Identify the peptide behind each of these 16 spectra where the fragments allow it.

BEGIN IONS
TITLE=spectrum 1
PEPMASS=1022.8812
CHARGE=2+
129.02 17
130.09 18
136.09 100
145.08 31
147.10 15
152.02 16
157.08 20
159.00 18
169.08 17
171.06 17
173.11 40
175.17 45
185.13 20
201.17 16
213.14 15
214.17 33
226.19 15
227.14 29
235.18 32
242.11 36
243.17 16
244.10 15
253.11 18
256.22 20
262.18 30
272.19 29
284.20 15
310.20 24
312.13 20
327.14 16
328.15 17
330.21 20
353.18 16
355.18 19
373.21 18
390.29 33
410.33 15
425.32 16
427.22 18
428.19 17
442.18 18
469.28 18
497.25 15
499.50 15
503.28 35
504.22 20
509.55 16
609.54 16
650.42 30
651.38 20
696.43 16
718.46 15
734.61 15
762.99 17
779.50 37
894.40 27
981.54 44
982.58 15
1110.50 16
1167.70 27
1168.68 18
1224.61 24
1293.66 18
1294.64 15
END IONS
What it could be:
1. VNSS[Phospho]GES[Phospho]GGESDEFLQSR (confidence 0.60)
2. VNS[Phospho]SGES[Phospho]GGESDEFLQSR (confidence 0.35)
Fragment annotation (top candidate): y1 (175.17); y8 (981.54); y6 (779.50); y4 (503.28); b2 (214.17); y3 (390.29); y2 (262.18); y5 (650.42); y10 (1167.70); y7 (894.40); y11 (1224.61); y1-H2O (157.08); y10 isotope (1168.68); y3-NH3 (373.21); y12-H3PO4 (1293.66); b5-H3PO4 (427.22); y9 (1110.50); y12²⁺ (696.43); y8 isotope (982.58); a5 (497.25); b3-NH3 (284.20); y12-H3PO4 isotope (1294.64)

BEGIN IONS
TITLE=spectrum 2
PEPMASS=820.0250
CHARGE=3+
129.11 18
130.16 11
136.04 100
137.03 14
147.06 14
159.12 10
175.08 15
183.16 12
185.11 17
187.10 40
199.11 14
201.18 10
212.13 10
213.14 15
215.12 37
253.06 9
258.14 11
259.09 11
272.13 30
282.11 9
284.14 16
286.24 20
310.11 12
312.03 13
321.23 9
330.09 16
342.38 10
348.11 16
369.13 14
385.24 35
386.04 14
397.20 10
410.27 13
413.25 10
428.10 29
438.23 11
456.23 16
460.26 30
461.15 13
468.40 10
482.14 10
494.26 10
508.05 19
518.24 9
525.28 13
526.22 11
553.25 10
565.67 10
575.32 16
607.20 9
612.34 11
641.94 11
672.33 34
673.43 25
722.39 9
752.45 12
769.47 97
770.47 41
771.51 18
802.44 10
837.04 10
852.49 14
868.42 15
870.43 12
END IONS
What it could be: unknown

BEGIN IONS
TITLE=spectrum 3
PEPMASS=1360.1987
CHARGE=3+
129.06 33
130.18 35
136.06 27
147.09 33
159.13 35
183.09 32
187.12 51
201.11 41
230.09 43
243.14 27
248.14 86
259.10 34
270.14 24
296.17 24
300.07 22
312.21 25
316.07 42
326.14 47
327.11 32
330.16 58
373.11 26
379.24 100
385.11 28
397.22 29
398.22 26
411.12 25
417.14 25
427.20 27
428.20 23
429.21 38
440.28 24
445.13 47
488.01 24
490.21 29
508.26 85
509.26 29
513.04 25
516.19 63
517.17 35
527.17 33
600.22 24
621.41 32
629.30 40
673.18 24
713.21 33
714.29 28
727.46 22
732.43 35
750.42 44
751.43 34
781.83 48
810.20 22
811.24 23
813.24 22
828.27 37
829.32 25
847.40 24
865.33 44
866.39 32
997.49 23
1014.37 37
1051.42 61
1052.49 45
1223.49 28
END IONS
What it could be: unknown

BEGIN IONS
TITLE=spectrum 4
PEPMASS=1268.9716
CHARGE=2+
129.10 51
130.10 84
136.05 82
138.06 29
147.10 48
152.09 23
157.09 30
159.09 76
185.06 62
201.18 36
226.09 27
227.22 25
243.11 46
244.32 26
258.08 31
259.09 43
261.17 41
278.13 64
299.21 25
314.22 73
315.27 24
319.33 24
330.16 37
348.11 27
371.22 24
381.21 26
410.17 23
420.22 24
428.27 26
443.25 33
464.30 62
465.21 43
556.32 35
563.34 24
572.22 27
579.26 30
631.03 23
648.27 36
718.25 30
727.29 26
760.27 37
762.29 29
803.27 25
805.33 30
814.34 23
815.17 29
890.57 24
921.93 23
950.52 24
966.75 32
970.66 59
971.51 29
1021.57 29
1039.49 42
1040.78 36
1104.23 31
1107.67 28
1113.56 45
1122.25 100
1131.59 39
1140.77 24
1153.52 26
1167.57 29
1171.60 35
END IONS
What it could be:
1. IAELEEERS[Phospho]QGS[Phospho]TSNS[Phospho]DWMK (confidence 0.40)
2. IAELEEERS[Phospho]QGSTS[Phospho]NS[Phospho]DWMK (confidence 0.15)
3. IAELEEERS[Phospho]QGS[Phospho]TS[Phospho]NSDWMK (confidence 0.15)
4. IAELEEERS[Phospho]QGS[Phospho]T[Phospho]SNSDWMK (confidence 0.10)
5. other (confidence 0.20)
Fragment annotation (top candidate): immonium W (159.09); b3 (314.22); y2 (278.13); y3 (464.30); b2 (185.06); y1-H2O (129.10); y1 (147.10); b9-H3PO4 (1039.49); y5-H3PO4 (648.27); b5 (556.32); y4 (579.26); a2 (157.09); b10-H3PO4 (1167.57); y6-H3PO4 (762.29); y8-H3PO4 (950.52); b7 (814.34)

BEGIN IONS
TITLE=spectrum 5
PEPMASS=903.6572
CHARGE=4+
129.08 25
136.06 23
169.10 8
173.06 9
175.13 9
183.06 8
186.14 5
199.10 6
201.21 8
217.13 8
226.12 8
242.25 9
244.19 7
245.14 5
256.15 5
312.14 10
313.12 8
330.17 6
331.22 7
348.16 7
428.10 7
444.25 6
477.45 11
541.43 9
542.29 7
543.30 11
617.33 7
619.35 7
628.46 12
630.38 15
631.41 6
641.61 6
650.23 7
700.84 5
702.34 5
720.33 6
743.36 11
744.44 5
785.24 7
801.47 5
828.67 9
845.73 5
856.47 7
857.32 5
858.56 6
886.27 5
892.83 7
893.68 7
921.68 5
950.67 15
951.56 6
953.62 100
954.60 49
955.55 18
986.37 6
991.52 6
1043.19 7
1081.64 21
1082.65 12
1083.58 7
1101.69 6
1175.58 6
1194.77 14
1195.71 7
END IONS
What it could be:
1. ISENYS[Phospho]DKS[Phospho]DVENADESSSSILKPLISPAAER (confidence 0.70)
2. ISENY[Phospho]SDKS[Phospho]DVENADESSSSILKPLISPAAER (confidence 0.10)
3. ISENY[Phospho]S[Phospho]DKSDVENADESSSSILKPLISPAAER (confidence 0.10)
Fragment annotation (top candidate): y9 (953.62); y9 isotope (954.60); immonium Y (136.06); y10 (1081.64); y18²⁺ (950.67); y6 (630.38); y11 (1194.77); y10 isotope (1082.65); y5 (543.30); y9²⁺ (477.45); y7 (743.36); b3-H2O (312.14); y10²⁺ (541.43); y1 (175.13); a2 (173.06); y16²⁺ (828.67); b2 (201.21); b2-H2O (183.06); y11 isotope (1195.71); b10²⁺ (650.23); y20²⁺ (1043.19); y8 (856.47); b3 (330.17); y6 isotope (631.41); b4 (444.25); y7 isotope (744.44)

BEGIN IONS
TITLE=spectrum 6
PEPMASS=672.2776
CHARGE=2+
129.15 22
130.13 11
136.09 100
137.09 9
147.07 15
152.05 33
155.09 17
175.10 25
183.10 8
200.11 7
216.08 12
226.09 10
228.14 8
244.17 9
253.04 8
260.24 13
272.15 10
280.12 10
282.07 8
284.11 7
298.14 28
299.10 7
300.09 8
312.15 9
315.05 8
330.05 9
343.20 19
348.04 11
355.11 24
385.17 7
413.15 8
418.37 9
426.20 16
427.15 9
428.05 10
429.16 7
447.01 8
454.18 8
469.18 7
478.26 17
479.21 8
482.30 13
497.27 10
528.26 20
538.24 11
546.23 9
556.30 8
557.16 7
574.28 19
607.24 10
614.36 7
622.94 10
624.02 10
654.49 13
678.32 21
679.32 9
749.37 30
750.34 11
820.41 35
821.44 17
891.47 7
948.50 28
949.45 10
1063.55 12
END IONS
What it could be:
1. S[Phospho]LDGAAAAESTDR (confidence 0.99)
Fragment annotation: y8 (820.41); y7 (749.37); b3-H3PO4 (298.14); y10 (948.50); y1 (175.10); b4-H3PO4 (355.11); y6 (678.32); y8 isotope (821.44); y4 (478.26); b5-H3PO4 (426.20); y11 (1063.55); y7 isotope (750.34); y10 isotope (949.45); y5 (607.24); b6-H3PO4 (497.27); y2-H2O (272.15); y6 isotope (679.32); a2 (253.04); b2-H3PO4 (183.10); y9 (891.47)

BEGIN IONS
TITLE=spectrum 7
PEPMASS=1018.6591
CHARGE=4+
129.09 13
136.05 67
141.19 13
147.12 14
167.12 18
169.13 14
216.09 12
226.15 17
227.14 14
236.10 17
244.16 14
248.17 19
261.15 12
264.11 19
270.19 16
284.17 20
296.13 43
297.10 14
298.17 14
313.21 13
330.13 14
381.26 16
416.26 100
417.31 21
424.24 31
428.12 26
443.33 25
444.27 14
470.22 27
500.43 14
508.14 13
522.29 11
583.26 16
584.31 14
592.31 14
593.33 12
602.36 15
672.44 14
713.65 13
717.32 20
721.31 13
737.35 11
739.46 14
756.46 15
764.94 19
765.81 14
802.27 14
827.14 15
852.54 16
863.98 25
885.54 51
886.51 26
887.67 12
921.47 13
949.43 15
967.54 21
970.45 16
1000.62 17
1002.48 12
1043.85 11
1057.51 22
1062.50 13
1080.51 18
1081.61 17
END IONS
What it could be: unknown

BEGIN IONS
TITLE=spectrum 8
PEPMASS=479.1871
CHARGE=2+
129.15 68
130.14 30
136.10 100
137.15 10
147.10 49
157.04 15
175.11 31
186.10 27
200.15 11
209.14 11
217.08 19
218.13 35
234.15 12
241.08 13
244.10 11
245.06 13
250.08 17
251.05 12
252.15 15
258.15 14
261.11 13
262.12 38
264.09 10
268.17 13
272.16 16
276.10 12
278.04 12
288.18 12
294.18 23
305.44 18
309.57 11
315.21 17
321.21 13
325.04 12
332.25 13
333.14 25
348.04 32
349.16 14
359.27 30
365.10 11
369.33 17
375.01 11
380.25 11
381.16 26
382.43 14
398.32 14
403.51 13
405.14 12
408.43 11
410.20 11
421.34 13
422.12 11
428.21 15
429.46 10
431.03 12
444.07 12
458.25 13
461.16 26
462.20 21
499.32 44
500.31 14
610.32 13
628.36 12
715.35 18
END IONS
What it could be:
1. GSSEAS[Phospho]PSR (confidence 0.90)
Fragment annotation: y5-H3PO4 (499.32); y2 (262.12); y1 (175.11); y3 (359.27); y7-H3PO4 (715.35); y4-H3PO4 (428.21); y5-H3PO4 isotope (500.31); y6-H3PO4 (628.36)

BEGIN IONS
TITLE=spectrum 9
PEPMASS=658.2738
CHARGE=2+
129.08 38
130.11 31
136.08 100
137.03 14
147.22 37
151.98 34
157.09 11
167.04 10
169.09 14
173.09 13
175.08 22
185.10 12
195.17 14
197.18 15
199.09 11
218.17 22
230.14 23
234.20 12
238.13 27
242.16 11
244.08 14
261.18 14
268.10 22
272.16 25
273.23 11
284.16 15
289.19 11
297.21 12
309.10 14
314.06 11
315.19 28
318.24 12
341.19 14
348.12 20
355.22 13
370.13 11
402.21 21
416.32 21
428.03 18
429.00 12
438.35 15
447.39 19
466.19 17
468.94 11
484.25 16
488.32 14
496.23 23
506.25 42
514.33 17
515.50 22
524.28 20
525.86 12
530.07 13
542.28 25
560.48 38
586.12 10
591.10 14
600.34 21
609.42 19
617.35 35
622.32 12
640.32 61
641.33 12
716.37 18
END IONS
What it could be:
1. S[Phospho]TDSEVSQSPAK (confidence 0.45)
2. ST[Phospho]DSEVSQSPAK (confidence 0.30)
3. STDS[Phospho]EVSQSPAK (confidence 0.25)
Fragment annotation (top candidate): y1-H2O (129.08); y1 (147.22); y6 (617.35); y3 (315.19); y2 (218.17); y4 (402.21); y6-NH3 or b5 (600.34); y10²⁺ (524.28); p-H3PO4²⁺ (609.42); y7 (716.37); y3-H2O (297.21)

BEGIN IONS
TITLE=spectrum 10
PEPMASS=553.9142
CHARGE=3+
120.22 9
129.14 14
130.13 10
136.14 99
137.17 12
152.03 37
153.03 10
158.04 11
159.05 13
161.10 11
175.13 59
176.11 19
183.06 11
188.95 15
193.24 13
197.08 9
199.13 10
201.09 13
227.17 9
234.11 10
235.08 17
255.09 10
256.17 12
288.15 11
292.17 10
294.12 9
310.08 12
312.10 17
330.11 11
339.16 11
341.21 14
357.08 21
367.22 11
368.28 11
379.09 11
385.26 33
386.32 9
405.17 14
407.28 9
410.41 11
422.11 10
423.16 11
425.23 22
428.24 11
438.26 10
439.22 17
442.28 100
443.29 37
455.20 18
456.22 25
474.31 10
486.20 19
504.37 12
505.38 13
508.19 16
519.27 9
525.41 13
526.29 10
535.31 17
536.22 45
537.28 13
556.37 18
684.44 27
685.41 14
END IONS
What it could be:
1. TSFS[Phospho]VGSDDELGPIR (confidence 0.45)
2. TSFSVGS[Phospho]DDELGPIR (confidence 0.40)
3. T[Phospho]SFSVGSDDELGPIR (confidence 0.05)
4. TS[Phospho]FSVGSDDELGPIR (confidence 0.05)
Fragment annotation (top candidate): y4 (442.28); y1 (175.13); y4 isotope (443.29); y3 (385.26); y6 (684.44); y4-NH3 (425.23); b4-H3PO4 (405.17); y6 isotope (685.41); y2 (288.15); a2 (161.10); y3-H2O (367.22); y3 isotope (386.32)

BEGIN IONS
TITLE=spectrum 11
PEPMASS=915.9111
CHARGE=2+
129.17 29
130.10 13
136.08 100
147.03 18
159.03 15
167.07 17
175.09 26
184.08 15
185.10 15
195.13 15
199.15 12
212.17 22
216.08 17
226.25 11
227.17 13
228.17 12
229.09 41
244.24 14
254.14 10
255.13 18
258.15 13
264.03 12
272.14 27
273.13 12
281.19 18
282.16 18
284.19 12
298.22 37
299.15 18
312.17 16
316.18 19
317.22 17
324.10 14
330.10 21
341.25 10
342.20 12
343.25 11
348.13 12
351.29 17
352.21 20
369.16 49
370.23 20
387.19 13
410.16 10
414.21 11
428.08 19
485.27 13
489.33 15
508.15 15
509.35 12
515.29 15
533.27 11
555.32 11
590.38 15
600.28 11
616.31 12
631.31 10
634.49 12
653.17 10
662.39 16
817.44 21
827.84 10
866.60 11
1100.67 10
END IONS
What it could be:
1. NNSAIDSGINLTTDTS[Phospho]K (confidence 0.60)
2. NNSAIDSGINLTTDT[Phospho]SK (confidence 0.30)
3. NNSAIDSGINLTT[Phospho]DTSK (confidence 0.10)
Fragment annotation (top candidate): b4-H2O (369.16); b2 (229.09); b3-H2O (298.22); y1-H2O (129.17); b2-NH3 (212.17); b3 (316.18); y1 (147.03); y2-H3PO4 (216.08); b4 (387.19); y5-H3PO4 (533.27); y5 (631.31)

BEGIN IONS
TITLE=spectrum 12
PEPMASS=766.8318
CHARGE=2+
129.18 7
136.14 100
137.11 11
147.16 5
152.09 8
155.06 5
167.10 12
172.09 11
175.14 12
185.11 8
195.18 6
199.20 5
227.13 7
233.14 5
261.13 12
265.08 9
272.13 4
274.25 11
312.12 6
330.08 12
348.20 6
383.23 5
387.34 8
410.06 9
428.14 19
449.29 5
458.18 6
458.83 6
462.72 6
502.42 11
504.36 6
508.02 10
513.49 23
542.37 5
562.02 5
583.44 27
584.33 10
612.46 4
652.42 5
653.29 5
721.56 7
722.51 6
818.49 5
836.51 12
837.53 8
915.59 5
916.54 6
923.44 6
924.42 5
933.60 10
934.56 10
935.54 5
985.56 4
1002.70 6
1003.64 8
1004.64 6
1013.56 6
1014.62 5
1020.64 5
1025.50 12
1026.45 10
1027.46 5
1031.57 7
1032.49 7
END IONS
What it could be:
1. GNYPS[Phospho]PSS[Phospho]PVIVR (confidence 0.85)
2. GNYPS[Phospho]PS[Phospho]SPVIVR (confidence 0.05)
Fragment annotation (top candidate): immonium Y (136.14); y5 (583.44); y1 (175.14); y8-H3PO4 (836.51); b2 (172.09); y2 (274.25); y9-H3PO4²⁺ (502.42); y5 isotope (584.33); y8 (934.56); y9-H3PO4 (1003.64); y3 (387.34); y9-H3PO4 isotope (1004.64); y8-H2O (916.54); b2-NH3 (155.06); y8 isotope (935.54); y6-H3PO4 (652.42)

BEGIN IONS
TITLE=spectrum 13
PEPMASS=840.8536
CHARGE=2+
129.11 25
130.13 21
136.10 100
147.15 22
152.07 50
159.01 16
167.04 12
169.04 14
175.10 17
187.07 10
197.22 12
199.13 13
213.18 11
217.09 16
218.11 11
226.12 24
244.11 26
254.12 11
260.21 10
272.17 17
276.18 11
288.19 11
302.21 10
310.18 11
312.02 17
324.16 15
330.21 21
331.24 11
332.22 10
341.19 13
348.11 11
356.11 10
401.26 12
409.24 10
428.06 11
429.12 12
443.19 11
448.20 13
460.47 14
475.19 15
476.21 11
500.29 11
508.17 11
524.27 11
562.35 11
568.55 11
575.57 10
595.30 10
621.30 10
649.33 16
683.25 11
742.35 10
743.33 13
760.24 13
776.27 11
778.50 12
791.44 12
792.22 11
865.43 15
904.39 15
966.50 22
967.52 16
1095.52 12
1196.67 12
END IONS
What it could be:
1. ASLS[Phospho]FETSESSQEAK (confidence 0.98)
Fragment annotation: a3 (244.11); y1-H2O (129.11); y1 (147.15); y9 (966.50); y3-NH3 (330.21); b3 (272.17); y6 (649.33); b2 (159.01); y9 isotope (967.52); y4 (475.19); y8 (865.43); b4-H3PO4 (341.19); y7 (778.50); y10 (1095.52); y2 (218.11); y5 (562.35); b3-H2O (254.12)

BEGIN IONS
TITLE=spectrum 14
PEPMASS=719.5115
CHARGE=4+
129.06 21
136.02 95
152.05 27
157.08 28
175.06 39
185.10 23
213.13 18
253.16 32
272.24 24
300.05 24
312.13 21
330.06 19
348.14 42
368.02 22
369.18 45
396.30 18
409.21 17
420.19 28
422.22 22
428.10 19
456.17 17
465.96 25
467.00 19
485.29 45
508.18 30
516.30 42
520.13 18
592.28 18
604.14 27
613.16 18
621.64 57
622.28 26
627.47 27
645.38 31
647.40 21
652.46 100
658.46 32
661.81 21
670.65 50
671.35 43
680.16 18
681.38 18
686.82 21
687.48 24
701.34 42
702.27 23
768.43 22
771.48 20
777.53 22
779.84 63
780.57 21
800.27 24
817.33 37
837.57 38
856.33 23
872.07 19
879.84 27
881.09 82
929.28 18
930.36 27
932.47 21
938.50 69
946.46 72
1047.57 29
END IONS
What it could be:
1. HDDSTEDSDTDRS[Phospho]DAESDGDEFGHR (confidence 0.70)
2. HDDSTEDS[Phospho]DTDRSDAESDGDEFGHR (confidence 0.15)
3. other (confidence 0.15)
Fragment annotation (top candidate): b14-H3PO4²⁺ (779.84); y3 (369.18); y4 (516.30); y1 (175.06); y7 (817.33); b2 (253.16); y5 (645.38); y1-H2O or y2²⁺ (157.08); b16-H3PO4²⁺ (879.84); b7 (800.27); b3 (368.02); y2 (312.13); y8 (932.47); y14-H3PO4²⁺ (780.57); b13²⁺ (771.48); b16²⁺ (929.28); y7²⁺ (409.21)

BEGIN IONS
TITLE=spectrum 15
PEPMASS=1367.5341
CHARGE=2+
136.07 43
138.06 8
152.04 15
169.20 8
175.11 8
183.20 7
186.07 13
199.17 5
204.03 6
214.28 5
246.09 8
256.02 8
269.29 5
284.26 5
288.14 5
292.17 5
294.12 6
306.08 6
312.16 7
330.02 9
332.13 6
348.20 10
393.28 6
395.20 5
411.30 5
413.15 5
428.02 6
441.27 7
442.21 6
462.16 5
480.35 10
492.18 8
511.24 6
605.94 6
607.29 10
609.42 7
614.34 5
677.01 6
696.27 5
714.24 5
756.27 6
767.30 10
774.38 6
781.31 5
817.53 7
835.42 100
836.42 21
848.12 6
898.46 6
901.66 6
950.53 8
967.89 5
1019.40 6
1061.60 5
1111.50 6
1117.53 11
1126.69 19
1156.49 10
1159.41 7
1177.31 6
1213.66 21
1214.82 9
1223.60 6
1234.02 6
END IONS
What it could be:
1. GQT[Phospho]PLTEGSEDLDGHS[Phospho]DPEESFAR (confidence 0.60)
2. GQTPLTEGS[Phospho]EDLDGHS[Phospho]DPEESFAR (confidence 0.25)
3. GQTPLT[Phospho]EGSEDLDGHS[Phospho]DPEESFAR (confidence 0.15)
Fragment annotation (top candidate): y7 (835.42); y11-H3PO4 (1213.66); b2 (186.07); y9 (1117.53); y4 (480.35); y10-H3PO4 (1156.49); y11-H3PO4 isotope (1214.82); y8 (950.53); y2 (246.09); y1 (175.11); b2-NH3 (169.20); y7-H2O (817.53); y5 (609.42); y9-H3PO4 (1019.40); y3 (393.28); b3-H3PO4 (269.29)

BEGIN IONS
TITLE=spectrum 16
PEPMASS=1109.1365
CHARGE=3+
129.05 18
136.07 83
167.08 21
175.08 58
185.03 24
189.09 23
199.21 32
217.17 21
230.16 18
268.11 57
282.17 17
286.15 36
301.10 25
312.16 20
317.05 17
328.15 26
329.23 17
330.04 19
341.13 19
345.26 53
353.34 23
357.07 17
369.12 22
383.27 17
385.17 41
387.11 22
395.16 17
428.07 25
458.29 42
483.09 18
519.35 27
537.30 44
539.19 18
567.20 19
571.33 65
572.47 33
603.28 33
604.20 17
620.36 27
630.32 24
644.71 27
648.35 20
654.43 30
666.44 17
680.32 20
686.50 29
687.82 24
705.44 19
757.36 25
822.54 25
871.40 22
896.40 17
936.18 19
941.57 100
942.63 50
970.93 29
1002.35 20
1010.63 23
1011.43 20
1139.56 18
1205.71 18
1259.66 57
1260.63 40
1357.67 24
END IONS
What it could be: unknown

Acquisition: Source organism: Mus musculus. For these measurements the instrument was Orbitrap Fusion Lumos. MS2 resolution: low (0.5 m/z tolerance).